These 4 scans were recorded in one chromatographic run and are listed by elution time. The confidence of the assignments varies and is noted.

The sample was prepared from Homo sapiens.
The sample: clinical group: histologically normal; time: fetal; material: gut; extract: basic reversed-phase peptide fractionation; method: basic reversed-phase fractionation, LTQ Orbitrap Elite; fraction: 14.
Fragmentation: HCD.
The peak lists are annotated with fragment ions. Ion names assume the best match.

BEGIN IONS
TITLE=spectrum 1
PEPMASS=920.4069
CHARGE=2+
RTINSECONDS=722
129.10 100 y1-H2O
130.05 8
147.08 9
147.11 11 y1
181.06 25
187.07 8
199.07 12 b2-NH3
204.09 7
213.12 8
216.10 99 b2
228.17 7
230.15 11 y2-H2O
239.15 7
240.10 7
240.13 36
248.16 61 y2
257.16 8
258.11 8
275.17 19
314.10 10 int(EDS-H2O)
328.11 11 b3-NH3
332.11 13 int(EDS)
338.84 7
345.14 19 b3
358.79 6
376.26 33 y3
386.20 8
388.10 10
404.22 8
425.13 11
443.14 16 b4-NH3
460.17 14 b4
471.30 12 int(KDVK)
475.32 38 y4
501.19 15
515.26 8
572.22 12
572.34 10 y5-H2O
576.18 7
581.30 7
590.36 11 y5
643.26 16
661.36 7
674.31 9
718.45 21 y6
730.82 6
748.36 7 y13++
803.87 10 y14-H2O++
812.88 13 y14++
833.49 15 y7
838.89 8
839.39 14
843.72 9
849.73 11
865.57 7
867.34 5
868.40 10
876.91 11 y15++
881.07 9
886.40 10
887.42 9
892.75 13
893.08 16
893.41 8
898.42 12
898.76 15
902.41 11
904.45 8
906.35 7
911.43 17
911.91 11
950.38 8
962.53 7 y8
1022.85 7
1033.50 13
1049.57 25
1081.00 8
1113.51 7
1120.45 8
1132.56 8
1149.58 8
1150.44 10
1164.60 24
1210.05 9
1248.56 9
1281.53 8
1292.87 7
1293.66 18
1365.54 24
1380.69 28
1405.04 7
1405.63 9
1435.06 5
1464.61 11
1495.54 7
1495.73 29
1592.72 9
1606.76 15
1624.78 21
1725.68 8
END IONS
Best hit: SQEDSEDSEDKDVKTK - firm
Monoisotopic mass: 1838.8018 Da
Error: -1.4 ppm
Bond coverage: 12 of 15

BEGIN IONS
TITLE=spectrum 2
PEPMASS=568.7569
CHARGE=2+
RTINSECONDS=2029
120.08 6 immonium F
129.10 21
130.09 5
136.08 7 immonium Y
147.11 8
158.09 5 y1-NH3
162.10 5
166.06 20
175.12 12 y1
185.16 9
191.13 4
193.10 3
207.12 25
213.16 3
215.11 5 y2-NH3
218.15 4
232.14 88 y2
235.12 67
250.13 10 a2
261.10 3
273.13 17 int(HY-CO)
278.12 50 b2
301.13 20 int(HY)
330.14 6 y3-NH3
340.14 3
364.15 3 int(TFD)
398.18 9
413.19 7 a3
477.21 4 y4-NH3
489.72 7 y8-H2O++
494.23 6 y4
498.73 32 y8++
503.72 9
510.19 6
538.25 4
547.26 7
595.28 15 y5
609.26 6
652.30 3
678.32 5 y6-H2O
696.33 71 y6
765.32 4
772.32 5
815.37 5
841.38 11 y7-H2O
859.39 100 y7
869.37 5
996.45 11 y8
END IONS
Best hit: (carb)-PHYTTFDGR - firm
Monoisotopic mass: 1135.5047 Da
Error: -4.8 ppm
Bond coverage: 7 of 8

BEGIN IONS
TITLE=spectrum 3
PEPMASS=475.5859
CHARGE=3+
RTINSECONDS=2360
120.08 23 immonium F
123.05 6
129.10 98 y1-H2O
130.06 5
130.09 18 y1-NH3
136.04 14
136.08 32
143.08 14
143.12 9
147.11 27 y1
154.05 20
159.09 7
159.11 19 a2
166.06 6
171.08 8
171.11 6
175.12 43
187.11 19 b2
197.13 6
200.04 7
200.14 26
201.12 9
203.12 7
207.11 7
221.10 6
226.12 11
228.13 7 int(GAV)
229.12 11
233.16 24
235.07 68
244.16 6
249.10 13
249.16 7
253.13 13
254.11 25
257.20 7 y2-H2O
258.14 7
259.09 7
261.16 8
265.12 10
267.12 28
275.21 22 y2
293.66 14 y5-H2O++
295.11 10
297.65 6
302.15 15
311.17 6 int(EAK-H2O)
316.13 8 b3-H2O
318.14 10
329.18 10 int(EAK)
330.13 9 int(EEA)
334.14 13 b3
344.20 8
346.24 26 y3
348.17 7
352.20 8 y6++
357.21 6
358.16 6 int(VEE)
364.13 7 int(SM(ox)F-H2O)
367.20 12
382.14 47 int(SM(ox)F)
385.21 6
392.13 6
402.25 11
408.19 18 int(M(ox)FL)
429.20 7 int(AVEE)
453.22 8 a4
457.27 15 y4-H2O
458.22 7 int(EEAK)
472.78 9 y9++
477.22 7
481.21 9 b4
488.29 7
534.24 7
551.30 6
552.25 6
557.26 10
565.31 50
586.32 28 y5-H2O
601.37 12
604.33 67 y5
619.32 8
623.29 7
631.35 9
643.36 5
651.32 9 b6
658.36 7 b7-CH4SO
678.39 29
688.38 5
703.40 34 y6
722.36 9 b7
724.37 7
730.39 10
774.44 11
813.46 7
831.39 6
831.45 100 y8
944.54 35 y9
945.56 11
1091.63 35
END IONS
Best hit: VSM(ox)FLGAVEEAKK - firm
Monoisotopic mass: 1423.7381 Da
Error: -1.6 ppm
Bond coverage: 10 of 12

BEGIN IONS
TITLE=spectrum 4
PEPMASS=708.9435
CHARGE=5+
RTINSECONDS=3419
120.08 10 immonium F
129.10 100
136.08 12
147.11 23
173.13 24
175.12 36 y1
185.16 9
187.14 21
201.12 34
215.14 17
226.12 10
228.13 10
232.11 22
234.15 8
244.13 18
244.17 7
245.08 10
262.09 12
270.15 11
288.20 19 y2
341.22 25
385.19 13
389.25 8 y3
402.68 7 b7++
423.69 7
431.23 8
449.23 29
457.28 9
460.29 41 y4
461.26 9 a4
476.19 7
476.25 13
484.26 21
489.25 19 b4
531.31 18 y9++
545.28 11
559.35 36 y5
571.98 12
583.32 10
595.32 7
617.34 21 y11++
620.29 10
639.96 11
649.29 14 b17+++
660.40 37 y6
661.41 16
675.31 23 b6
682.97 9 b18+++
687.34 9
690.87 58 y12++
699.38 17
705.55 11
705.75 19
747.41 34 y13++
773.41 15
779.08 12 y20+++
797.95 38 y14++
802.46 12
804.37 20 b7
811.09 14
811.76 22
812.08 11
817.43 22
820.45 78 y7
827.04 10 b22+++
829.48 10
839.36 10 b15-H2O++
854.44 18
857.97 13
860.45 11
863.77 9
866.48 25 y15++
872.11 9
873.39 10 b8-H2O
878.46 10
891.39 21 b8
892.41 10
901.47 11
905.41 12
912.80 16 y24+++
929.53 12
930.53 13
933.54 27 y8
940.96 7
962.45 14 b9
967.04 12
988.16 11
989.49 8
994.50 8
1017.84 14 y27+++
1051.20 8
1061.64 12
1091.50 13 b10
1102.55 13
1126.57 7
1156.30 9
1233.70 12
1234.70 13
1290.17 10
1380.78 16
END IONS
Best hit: KTC(cam)VADESAENC(cam)DKSLHTLFGDKLC(cam)TVATLR as its M+1 isotope - fair / KTC(cam)VADESAEN(deam)C(cam)DKSLHTLFGDKLC(cam)TVATLR - speculative